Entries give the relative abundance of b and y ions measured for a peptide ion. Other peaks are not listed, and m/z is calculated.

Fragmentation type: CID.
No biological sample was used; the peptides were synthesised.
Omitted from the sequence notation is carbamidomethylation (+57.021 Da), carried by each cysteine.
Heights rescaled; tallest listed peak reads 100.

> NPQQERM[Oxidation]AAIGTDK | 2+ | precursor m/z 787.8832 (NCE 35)
[262.140, 9] = y2
[340.162, 5] = b3
[363.187, 9] = y3
[420.209, 67] = y4
[450.703, 2] = b7²⁺
[468.220, 4] = b4
[486.222, 9] = b8²⁺
[489.755, 6] = y9²⁺
[521.740, 18] = b9²⁺
[533.293, 59] = y5
[578.282, 12] = b10²⁺
[597.263, 11] = b5
[604.330, 20] = y6
[606.793, 6] = b11²⁺
[618.306, 2] = y11²⁺
[657.317, 3] = b12²⁺
[675.367, 8] = y7
[682.335, 50] = y12²⁺
[714.830, 30] = b13²⁺
[730.862, 49] = y13²⁺
[753.364, 14] = b6
[822.403, 5] = y8
[900.399, 5] = b7
[971.436, 17] = b8
[978.504, 41] = y9
[1042.474, 100] = b9
[1107.546, 8] = y10
[1155.557, 88] = b10
[1212.579, 12] = b11
[1235.605, 13] = y11
[1313.627, 13] = b12
[1363.663, 2] = y12
[1428.654, 57] = b13

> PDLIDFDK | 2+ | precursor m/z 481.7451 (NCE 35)
[147.113, 6] = y1
[213.087, 55] = b2
[262.140, 5] = y2
[326.171, 36] = b3
[375.705, 1] = y6²⁺
[409.208, 67] = y3
[439.255, 13] = b4
[524.235, 53] = y4
[554.282, 47] = b5
[637.319, 59] = y5
[701.350, 3] = b6
[750.403, 100] = y6
[816.377, 17] = b7
[865.430, 52] = y7

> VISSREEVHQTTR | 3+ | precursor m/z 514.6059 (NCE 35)
[213.160, 2] = b2
[272.166, 2] = b5²⁺
[321.670, 8] = y5²⁺
[371.204, 11] = y6²⁺
[377.214, 4] = y3
[500.246, 25] = y8²⁺
[505.273, 17] = y4
[519.272, 2] = b9²⁺
[543.325, 7] = b5
[583.302, 4] = b10²⁺
[621.813, 3] = y10²⁺
[642.332, 3] = y5
[665.329, 100] = y11²⁺
[672.367, 1] = b6
[721.871, 9] = y12²⁺
[801.410, 9] = b7
[900.479, 6] = b8

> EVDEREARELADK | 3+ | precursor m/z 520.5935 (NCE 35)
[147.113, 1] = y1
[223.634, 1] = y4²⁺
[229.118, 7] = b2
[262.140, 16] = y2
[288.155, 4] = y5²⁺
[333.177, 38] = y3
[344.145, 1] = b3
[366.206, 15] = y6²⁺
[379.669, 4] = b6²⁺
[401.725, 57] = y7²⁺
[415.188, 2] = b7²⁺
[446.261, 38] = y4
[466.246, 13] = y8²⁺
[473.188, 1] = b4
[493.239, 8] = b8²⁺
[544.296, 41] = y9²⁺
[557.760, 12] = b9²⁺
[575.304, 100] = y5
[608.818, 46] = y10²⁺
[614.302, 3] = b10²⁺
[629.289, 3] = b5
[649.820, 8] = b11²⁺
[666.331, 86] = y11²⁺
[707.334, 82] = b12²⁺
[715.865, 35] = y12²⁺
[758.332, 15] = b6

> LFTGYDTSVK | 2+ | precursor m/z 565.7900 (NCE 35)
[261.160, 29] = b2
[333.213, 1] = y3
[362.207, 10] = b3
[419.229, 2] = b4
[434.261, 4] = y4
[435.714, 7] = y8²⁺
[509.248, 2] = y9²⁺
[549.288, 6] = y5
[582.292, 2] = b5
[697.319, 2] = b6
[712.351, 8] = y6
[769.373, 20] = y7
[870.420, 100] = y8
[984.467, 2] = b9
[1017.489, 3] = y9

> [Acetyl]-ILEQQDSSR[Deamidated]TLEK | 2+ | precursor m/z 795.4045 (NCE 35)
[269.186, 9] = b2
[276.155, 17] = y2
[389.239, 18] = y3
[398.229, 22] = b3
[468.735, 1] = y8²⁺
[490.287, 70] = y4
[526.287, 8] = b4
[532.765, 2] = y9²⁺
[596.794, 18] = y10²⁺
[647.372, 25] = y5
[654.346, 19] = b5
[657.830, 6] = b11²⁺
[661.315, 32] = y11²⁺
[717.857, 100] = y12²⁺
[722.352, 8] = b12²⁺
[734.404, 28] = y6
[769.373, 17] = b6
[821.436, 26] = y7
[856.405, 26] = b7
[936.463, 61] = y8
[943.437, 9] = b8
[1064.522, 37] = y9
[1100.522, 15] = b9
[1192.580, 27] = y10
[1201.570, 23] = b10
[1314.654, 4] = b11
[1321.623, 6] = y11
[1434.707, 1] = y12
[1443.696, 25] = b12

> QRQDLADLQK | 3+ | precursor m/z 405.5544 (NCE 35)
[147.113, 3] = y1
[207.116, 2] = b3²⁺
[252.145, 3] = y4²⁺
[264.630, 24] = b4²⁺
[275.171, 2] = y2
[285.167, 3] = b2
[287.663, 14] = y5²⁺
[321.172, 55] = b5²⁺
[344.205, 7] = y6²⁺
[356.690, 20] = b6²⁺
[388.255, 21] = y3
[413.226, 2] = b3
[414.204, 4] = b7²⁺
[465.748, 2] = y8²⁺
[470.746, 6] = b8²⁺
[503.282, 67] = y4
[528.253, 35] = b4
[534.775, 8] = b9²⁺
[543.799, 4] = y9²⁺
[574.320, 100] = y5
[641.337, 9] = b5
[687.404, 8] = y6
[712.374, 2] = b6
[827.401, 1] = b7

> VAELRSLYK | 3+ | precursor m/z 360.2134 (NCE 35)
[171.113, 8] = b2
[390.242, 11] = y6²⁺
[454.764, 83] = y7²⁺
[490.282, 100] = y8²⁺

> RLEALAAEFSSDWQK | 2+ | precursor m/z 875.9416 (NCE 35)
[275.171, 2] = y2
[399.235, 6] = b3
[461.251, 28] = y3
[470.272, 4] = b4
[501.274, 1] = b9²⁺
[544.790, 1] = b10²⁺
[576.278, 3] = y4
[583.356, 11] = b5
[584.767, 1] = y10²⁺
[588.306, 1] = b11²⁺
[654.393, 15] = b6
[663.310, 9] = y5
[725.430, 19] = b7
[738.859, 2] = b13²⁺
[750.342, 15] = y6
[797.891, 2] = y14²⁺
[802.889, 2] = b14²⁺
[854.473, 66] = b8
[897.410, 19] = y7
[1001.541, 27] = b9
[1026.453, 7] = y8
[1088.573, 13] = b10
[1097.490, 8] = y9
[1168.527, 7] = y10
[1175.605, 12] = b11
[1281.611, 3] = y11
[1290.632, 100] = b12
[1352.648, 8] = y12
[1476.712, 22] = b13
[1481.691, 2] = y13
[1594.775, 3] = y14
[1604.770, 16] = b14

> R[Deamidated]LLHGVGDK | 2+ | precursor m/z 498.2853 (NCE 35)
[147.113, 4] = y1
[261.163, 1] = b4²⁺
[262.140, 2] = y2
[271.176, 11] = b2
[306.659, 7] = y6²⁺
[319.161, 11] = y3
[339.208, 1] = b6²⁺
[363.201, 11] = y7²⁺
[384.261, 14] = b3
[418.230, 5] = y4
[419.743, 100] = y8²⁺
[425.233, 2] = b8²⁺
[475.251, 35] = y5
[521.319, 10] = b4
[578.341, 2] = b5
[612.310, 37] = y6
[677.409, 8] = b6
[725.394, 39] = y7
[734.431, 3] = b7
[838.478, 73] = y8
[849.458, 14] = b8

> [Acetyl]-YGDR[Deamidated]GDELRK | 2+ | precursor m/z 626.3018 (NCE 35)
[263.103, 2] = b2
[303.214, 3] = y2
[359.198, 8] = y6²⁺
[378.130, 8] = b3
[416.298, 43] = y3
[418.656, 2] = b7²⁺
[437.741, 63] = y7²⁺
[495.254, 4] = y8²⁺
[523.765, 27] = y9²⁺
[535.215, 2] = b4
[545.341, 45] = y4
[553.249, 2] = b9²⁺
[592.236, 2] = b5
[660.367, 6] = y5
[707.263, 4] = b6
[717.389, 100] = y6
[836.306, 3] = b7
[874.474, 3] = y7
[949.390, 2] = b8
[989.501, 1] = y8
[1046.522, 4] = y9
[1105.491, 7] = b9

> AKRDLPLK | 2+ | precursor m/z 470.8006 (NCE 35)
[147.113, 9] = y1
[200.139, 49] = b2
[260.197, 6] = y2
[341.206, 5] = b6²⁺
[356.240, 16] = b3
[357.250, 66] = y3
[371.235, 6] = y6²⁺
[397.748, 5] = b7²⁺
[435.282, 23] = y7²⁺
[584.352, 100] = b5
[585.361, 30] = y5
[681.404, 5] = b6
[741.462, 70] = y6
[794.488, 26] = b7

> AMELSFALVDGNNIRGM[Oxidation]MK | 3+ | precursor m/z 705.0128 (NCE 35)
[203.085, 3] = b2
[332.127, 9] = b3
[433.223, 1] = y7²⁺
[445.212, 6] = b4
[490.244, 4] = y8²⁺
[518.755, 9] = y9²⁺
[532.244, 6] = b5
[576.268, 19] = y10²⁺
[625.803, 28] = y11²⁺
[638.311, 2] = y5
[679.312, 8] = b6
[682.345, 32] = y12²⁺
[717.863, 26] = y13²⁺
[750.349, 5] = b7
[751.395, 1] = y6
[791.397, 46] = y14²⁺
[816.414, 1] = b15²⁺
[834.913, 78] = y15²⁺
[863.433, 6] = b8
[865.438, 1] = y7
[891.456, 52] = y16²⁺
[955.977, 100] = y17²⁺
[962.502, 5] = b9
[983.963, 2] = b18²⁺
[1021.497, 2] = y18²⁺
[1036.503, 2] = y9
[1077.529, 3] = b10

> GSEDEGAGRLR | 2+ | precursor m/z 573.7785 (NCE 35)
[175.119, 6] = y1
[274.103, 2] = b3
[286.685, 2] = y5²⁺
[288.203, 5] = y2
[315.196, 32] = y6²⁺
[379.717, 100] = y7²⁺
[389.130, 2] = b4
[437.230, 24] = y8²⁺
[444.304, 2] = y3
[486.723, 1] = b10²⁺
[501.326, 7] = y4
[501.752, 5] = y9²⁺
[518.173, 3] = b5
[545.268, 5] = y10²⁺
[629.384, 8] = y6
[646.231, 5] = b7
[758.427, 2] = y7
[859.354, 6] = b9
[873.454, 1] = y8
[972.438, 11] = b10